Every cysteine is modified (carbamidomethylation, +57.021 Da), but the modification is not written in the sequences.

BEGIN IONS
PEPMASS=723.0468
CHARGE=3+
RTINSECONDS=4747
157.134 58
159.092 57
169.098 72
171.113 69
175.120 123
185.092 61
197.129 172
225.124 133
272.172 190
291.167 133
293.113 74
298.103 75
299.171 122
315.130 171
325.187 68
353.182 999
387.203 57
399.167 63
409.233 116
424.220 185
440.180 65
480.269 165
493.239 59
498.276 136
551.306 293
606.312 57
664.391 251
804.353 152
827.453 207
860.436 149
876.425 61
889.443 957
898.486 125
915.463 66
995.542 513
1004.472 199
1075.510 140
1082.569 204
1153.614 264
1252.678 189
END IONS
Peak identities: immonium W = 159.092; int PA = 169.098; b2 = 171.113; y1 = 175.120; int SP = 185.092; y2 = 272.172; b3 = 299.171; int TWV = 387.203; y3 = 409.233; y4 = 480.269; y9^2+ = 498.276; y5 = 551.306; y6 = 664.391; y7 = 827.453; y8 = 898.486; b8 = 915.463; y9 = 995.542; y10 = 1082.569; y11 = 1153.614; y12 = 1252.678
Top hit: IGQTETWVVASPAYLAAHPR (confidence 0.99)
Elemental formula: C99H151N27O28 | Matched intensity: 45% | Cleavages seen: 14 of 19 | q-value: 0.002 | Protein match: Transcriptional regulator, LysR family (Pden_4311, A1BA31) | Position in protein: 158-177

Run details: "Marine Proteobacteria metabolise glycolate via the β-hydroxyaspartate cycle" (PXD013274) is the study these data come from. Species of origin: Paracoccus denitrificans PD1222. The sample: strain: PD1222; material: cells; time: mid-exponential phase; extract: SDS lysate, tryptic peptides (SP3). Protein digestion was performed with trypsin. Instrument of acquisition: Q Exactive.